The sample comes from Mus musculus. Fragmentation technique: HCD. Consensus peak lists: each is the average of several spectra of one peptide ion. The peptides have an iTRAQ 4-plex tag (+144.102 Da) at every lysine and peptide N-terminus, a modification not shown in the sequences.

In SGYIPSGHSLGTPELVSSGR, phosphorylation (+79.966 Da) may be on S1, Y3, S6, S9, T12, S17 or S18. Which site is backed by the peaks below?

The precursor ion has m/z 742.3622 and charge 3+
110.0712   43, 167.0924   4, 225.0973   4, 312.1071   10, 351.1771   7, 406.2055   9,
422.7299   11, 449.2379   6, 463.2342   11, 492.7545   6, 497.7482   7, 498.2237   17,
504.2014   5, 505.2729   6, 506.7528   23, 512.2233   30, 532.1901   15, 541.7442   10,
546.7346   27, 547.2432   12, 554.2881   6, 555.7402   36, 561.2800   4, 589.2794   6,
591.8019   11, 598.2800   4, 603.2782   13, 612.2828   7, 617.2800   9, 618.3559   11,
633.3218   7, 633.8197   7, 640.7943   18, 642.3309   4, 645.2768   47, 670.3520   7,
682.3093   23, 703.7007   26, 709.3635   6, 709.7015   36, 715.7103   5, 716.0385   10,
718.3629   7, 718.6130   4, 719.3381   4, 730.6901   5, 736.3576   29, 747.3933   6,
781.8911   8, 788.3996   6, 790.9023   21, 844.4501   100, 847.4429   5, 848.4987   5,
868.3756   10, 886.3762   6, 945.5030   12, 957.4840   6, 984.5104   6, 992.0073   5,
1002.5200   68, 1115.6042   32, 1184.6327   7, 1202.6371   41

The ion evidence from b1 at 312.1071 and y19^2 at 957.4840 matches a modified S1 and not a modification on Y3. Supporting ion data: b3 at 532.1901, b4 at 645.2768 and y16^2 at 790.9023. Fit: S1, not S6. S1, not S9, is consistent with b8^2 at 512.2233, b4 at 645.2768 and y12 at 1202.6371. So it is S1: S(+79.97)GYIPSGHSLGTPELVSSGR.

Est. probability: 0.98
Assigned peaks: immonium H at 110.0712; internal-HS at 225.0973; b1 at 312.1071; y4 at 406.2055; y8^2 at 422.7299; b8-H3PO4^2 at 463.2342; y10-H2O^2 at 492.7545; a3 at 504.2014; y5 at 505.2729; b9-H3PO4^2 at 506.7528; b8^2 at 512.2233; b3 at 532.1901; b9-H2O^2 at 546.7346; b9-H2O^2+i at 547.2432; b9^2 at 555.7402; b11-H3PO4^2 at 591.8019; b10-H2O^2 at 603.2782; b10^2 at 612.2828; a4 at 617.2800; y6 at 618.3559; b11^2 at 640.7943; b12-H3PO4^2 at 642.3309; b4 at 645.2768; y13^2 at 670.3520; b12-H2O^2 at 682.3093; prec-H3PO4^3 at 709.7015; prec-H2O^3 at 736.3576; y7 at 747.3933; y16-H2O^2 at 781.8911; b7-H3PO4 at 788.3996; y16^2 at 790.9023; y8 at 844.4501; y17^2 at 847.4429; b7-H2O at 868.3756; b7 at 886.3762; y9 at 945.5030; y19^2 at 957.4840; y10-H2O at 984.5104; y10 at 1002.5200; y11 at 1115.6042; y12-H2O at 1184.6327; y12 at 1202.6371